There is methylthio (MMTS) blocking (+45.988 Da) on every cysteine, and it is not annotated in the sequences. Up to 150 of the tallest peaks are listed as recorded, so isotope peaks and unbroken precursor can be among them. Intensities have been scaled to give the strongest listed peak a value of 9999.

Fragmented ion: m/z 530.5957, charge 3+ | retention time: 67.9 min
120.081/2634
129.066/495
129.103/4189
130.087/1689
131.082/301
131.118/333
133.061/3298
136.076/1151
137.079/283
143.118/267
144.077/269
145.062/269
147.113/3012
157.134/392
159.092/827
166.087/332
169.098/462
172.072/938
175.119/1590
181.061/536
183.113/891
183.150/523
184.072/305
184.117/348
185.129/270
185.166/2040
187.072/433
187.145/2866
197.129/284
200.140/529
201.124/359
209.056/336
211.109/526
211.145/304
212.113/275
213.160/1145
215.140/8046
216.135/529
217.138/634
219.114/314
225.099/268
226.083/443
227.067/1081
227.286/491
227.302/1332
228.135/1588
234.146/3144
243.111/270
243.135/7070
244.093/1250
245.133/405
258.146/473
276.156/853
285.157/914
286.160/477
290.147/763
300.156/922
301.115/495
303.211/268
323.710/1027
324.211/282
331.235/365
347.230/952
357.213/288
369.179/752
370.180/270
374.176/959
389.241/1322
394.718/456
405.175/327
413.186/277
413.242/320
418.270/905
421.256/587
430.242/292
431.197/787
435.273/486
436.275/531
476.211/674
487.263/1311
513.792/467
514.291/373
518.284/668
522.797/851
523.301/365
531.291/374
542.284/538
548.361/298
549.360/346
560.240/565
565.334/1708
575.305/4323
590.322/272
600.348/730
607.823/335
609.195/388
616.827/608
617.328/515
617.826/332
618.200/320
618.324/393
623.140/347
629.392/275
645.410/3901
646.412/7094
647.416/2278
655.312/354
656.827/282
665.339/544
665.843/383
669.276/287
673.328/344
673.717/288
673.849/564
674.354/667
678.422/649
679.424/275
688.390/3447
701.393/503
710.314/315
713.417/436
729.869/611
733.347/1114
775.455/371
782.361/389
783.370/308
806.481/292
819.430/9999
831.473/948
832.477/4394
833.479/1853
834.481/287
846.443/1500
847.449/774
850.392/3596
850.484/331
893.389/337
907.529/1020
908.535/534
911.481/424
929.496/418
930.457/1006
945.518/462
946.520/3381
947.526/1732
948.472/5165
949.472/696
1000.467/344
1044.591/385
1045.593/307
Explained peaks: y1 +K 147.113, y2 +S 234.146, y3 +L 347.230, y4 +A 418.270, y5 +F 565.334, y6 +L 678.422, y7 +Q 806.481, y8 +T 907.529, y9 +H 1044.591, y9 2+ 522.797, y11 2+ +GM 616.827, y12 2+ +N 673.849, b2 +DQ 244.093, y1-H2O 129.103, y1-NH3 130.087, y2-H2O 216.135, y4-NH3 2+ 201.124, y9-H2O 2+ 513.792, y11-H2O 2+ 607.823, y12-NH3 2+ 665.339, b2-H2O 226.083, b2-NH3 227.067, immonium F 120.081, y9-H2O 2+ 13C 514.291, y9 2+ 13C 523.301, y11 2+ 13C 617.328, y11 2+ 13C2 617.826, y11 2+ 13C3 618.324, y12-NH3 2+ 13C 665.843, y12 2+ 13C 674.354, y6 13C 679.424, y8 13C 908.535, y9 13C 1045.593
Rank 1: DQNGMHTQLFALSK [99%]
Mods: none
Molecular formula: C68H108N20O22S
Theoretical neutral mass: 1588.7668 Da
Precursor error: -0.9 ppm
Intensity explained: 20%
Bonds covered: 11 of 13

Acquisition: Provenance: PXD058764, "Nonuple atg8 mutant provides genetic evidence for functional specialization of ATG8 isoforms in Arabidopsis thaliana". The biological material was derived from Arabidopsis thaliana. Conditions of this sample: strain: Col-0; material: seedlings, 7-day-old; extract: streptavidin pull-down of biotinylated proteins, on-bead trypsin digest. Peptides were produced with trypsin as the protease. Peptides were fragmented with HCD and the spectra were recorded on Orbitrap Exploris 480.